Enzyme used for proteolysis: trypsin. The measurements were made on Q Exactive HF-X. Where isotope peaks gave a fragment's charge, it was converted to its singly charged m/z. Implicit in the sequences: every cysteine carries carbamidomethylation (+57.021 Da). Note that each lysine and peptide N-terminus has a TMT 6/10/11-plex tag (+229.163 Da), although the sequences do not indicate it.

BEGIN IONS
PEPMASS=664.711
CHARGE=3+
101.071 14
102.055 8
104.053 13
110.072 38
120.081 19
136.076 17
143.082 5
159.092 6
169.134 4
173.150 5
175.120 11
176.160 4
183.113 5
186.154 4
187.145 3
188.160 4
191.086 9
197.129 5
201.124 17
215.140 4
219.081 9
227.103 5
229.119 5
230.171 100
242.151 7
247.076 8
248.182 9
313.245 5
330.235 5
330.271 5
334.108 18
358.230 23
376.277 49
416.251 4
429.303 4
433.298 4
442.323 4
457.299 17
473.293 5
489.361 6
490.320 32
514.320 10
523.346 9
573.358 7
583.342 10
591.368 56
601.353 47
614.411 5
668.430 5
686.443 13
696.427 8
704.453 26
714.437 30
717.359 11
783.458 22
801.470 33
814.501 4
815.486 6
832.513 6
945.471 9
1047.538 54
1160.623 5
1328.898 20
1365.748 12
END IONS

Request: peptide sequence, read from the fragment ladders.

Precursor record: m/z 664.711 | charge 3+ | neutral mass 1991.111 Da.

The y series is read from the C-terminus and starts from water plus a proton (19.018):
y1 376.277: +357.259 = K(+229.16)
y2 490.320: +114.043 = N
y3 591.368: +101.048 = T
y4 704.453: +113.085 = L/I
y5 832.513: +128.060 = Q
The last y ion falls 1159.61 short of MH+, which corresponds to residues left unassigned

b ladder as read from the N-terminus, with a proton (1.007) as the base:
b1 358.230: +357.223 = Q with the terminal +229.16
b2 457.299: +99.069 = V
b3 514.320: +57.021 = G
b4 601.353: +87.033 = S
b5 714.437: +113.084 = L/I
b6 801.470: +87.033 = S
b8 1047.538: +246.068 = a gap (could be D + M, in either order)
b9 1160.623: +113.085 = L/I

These steps get as far as QVGSLS<gap 246.068>LQLTNK, leaving the gaps open. L is written for L/I.

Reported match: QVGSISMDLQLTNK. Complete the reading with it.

246.068: MD, 246.067 by calculation
Calculated mass 1991.113 Da; observed 1991.111 Da.

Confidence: 99%
Matched peaks:
230.171: intact tag
591.368: y(3)
1047.538: b(8)
376.277: y(1)
601.353: b(4)
801.470: b(6)
490.320: y(2)
714.437: b(5)
704.453: y(4)
358.230: b(1)
783.458: b(6)-H2O
334.108: int(SMD)
201.124: int(SI)
457.299: b(2)
101.071: immonium Q
104.053: immonium M
686.443: y(4)-H2O
583.342: b(4)-H2O
514.320: b(3)
191.086: int(SM-CO)
219.081: int(SM)
696.427: b(5)-H2O
247.076: int(MD)
573.358: y(3)-H2O
242.151: int(LQ)
815.486: y(5)-NH3
832.513: y(5)
229.119: int(DL)
197.129: int(LT-H2O)
183.113: int(SI-H2O)
330.235: a(1)
1160.623: b(9)
814.501: y(5)-H2O
429.303: a(2)
215.140: int(LT)
187.145: int(LT-CO)